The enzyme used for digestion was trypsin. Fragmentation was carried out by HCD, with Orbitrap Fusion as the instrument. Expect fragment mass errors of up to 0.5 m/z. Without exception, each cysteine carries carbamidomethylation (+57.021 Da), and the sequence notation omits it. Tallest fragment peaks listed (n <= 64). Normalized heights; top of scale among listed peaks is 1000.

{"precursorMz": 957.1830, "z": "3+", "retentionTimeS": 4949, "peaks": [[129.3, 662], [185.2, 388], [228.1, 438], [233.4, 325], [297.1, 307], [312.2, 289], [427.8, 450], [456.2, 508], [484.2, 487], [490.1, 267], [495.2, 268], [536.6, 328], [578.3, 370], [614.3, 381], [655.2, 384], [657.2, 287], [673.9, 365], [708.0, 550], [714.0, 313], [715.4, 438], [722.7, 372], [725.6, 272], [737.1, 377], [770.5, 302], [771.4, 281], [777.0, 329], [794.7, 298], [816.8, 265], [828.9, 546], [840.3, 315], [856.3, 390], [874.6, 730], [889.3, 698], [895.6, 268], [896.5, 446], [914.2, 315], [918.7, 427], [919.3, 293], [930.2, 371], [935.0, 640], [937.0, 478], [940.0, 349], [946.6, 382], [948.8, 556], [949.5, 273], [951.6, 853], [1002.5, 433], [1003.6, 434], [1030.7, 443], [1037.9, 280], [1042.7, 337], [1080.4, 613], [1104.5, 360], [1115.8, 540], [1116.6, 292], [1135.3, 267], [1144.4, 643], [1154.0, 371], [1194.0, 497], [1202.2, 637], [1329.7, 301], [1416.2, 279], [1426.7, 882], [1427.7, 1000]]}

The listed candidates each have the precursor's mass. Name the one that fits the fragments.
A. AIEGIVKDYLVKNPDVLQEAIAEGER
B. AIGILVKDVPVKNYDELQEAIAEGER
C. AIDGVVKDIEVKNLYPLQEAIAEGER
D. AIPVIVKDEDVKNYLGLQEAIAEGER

A - AIEGIVKDYLVKNPDVLQEAIAEGER.

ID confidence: secure, 99%
Peak labels: 185.2: b2; 484.2: b5; 490.1: y4; 495.2: b9²⁺; 714.0: y13²⁺; 722.7: b13²⁺; 828.9: b15²⁺; 874.6: y8; 951.6: precursor-H2O³⁺; 1002.5: y9; 1080.4: y19²⁺; 1115.8: y10; 1116.6: y10+i; 1135.3: y20-H2O²⁺; 1144.4: y20²⁺; 1194.0: y21²⁺; 1329.7: y12; 1426.7: y13